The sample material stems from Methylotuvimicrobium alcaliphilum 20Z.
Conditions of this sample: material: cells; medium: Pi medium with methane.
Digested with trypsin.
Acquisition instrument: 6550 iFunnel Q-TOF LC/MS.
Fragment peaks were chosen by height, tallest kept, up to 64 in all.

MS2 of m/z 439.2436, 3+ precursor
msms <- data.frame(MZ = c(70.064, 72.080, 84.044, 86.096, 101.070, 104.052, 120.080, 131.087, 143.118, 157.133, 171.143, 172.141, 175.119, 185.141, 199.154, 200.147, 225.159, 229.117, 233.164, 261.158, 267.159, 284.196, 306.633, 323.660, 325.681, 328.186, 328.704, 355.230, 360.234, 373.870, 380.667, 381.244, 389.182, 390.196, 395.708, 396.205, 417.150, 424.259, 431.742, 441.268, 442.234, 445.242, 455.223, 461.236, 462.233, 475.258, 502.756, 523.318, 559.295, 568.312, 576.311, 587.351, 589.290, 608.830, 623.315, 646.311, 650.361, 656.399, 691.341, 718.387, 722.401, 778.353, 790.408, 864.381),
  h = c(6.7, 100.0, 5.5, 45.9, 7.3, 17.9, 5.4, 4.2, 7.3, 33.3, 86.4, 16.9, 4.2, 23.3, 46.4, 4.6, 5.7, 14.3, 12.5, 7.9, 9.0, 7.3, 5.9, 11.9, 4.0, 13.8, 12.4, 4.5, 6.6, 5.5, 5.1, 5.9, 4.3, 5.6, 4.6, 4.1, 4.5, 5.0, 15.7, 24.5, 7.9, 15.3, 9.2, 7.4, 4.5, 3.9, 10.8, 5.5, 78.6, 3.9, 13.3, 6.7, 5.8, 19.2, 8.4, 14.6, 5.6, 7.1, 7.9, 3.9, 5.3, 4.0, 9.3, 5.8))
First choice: VVLDVVDTDGKR (prob. 99%)
Mods: none
Formula: C56H98N16O20
Precursor mass error: -4.1 ppm
Matched intensity: 39%
Bonds covered: 10 of 11
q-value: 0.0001
Protein: Pyruvate kinase (pykA, G4T2L7)
Peak identities: immonium V (72.080) | immonium L/I (86.096) | y1 (175.119) | int. VLD (328.186) | y3 (360.234) | y7++ (395.708) | y8++ (445.242) | y4 (475.258) | y9++ (502.756) | y10++ (559.295) | y5 (576.311) | y11++ (608.830) | y6 (691.341) | b7-H2O (722.401) | y7 (790.408)